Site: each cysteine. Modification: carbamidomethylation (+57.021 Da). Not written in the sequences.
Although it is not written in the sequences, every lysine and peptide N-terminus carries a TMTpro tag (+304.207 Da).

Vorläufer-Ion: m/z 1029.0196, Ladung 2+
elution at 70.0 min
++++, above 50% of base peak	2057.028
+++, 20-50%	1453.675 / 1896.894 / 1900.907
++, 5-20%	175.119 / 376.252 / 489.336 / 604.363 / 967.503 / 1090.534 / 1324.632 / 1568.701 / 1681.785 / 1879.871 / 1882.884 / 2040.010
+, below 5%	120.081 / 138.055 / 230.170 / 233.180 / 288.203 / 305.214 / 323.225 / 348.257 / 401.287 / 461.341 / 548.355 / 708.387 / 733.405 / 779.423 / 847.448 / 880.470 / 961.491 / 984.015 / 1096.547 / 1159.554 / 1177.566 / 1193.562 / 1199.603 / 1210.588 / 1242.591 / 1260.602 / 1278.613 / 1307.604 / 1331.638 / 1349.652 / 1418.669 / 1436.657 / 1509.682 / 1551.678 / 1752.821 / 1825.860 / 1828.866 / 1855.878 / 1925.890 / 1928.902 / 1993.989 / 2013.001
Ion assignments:
m/z 2057.028: parent
m/z 1453.675: y12
m/z 376.252: b1
m/z 1568.701: y13
m/z 604.363: b3
m/z 967.503: y8
m/z 1681.785: y14
m/z 1324.632: y11
m/z 175.119: y1
m/z 1090.534: b7
m/z 489.336: b2
m/z 348.257: a1
m/z 1436.657: y12-NH3
m/z 1210.588: y10
m/z 305.214: intact tag
m/z 733.405: b4
m/z 1096.547: y9
m/z 847.448: b5
m/z 1752.821: b13-NH3
m/z 961.491: b6
m/z 1331.638: b10-H2O
m/z 779.423: y6
m/z 1307.604: y11-NH3
m/z 1177.566: b8
m/z 880.470: y7
m/z 708.387: y5
m/z 1260.602: b9-H2O
m/z 1349.652: b10
m/z 1551.678: y13-NH3
m/z 548.355: y4
m/z 1193.562: y10-NH3
m/z 1509.682: b11
m/z 1278.613: b9
m/z 461.341: a2
m/z 401.287: y3
m/z 1159.554: b8-H2O
m/z 288.203: y2
m/z 120.081: immonium F
Proposed peptides:
1. AIDENNESTACFLIR [99%]
Modified residues: only the fixed ones | Chemical formula: C81[13C]7H142N22[15N]2O30S | Matched intensity: 66% | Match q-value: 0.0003 | Neutral mass: 2056.025 Da

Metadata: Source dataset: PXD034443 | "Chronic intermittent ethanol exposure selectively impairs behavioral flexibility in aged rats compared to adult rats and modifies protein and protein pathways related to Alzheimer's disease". Taxon: Rattus norvegicus. The sample: material: hippocampus; time: aged (70 weeks old at start); tmt mix: ethanol gavage and water gavage rats; fraction: 18. Proteins were subjected to digestion with trypsin. These spectra were measured on Q Exactive HF.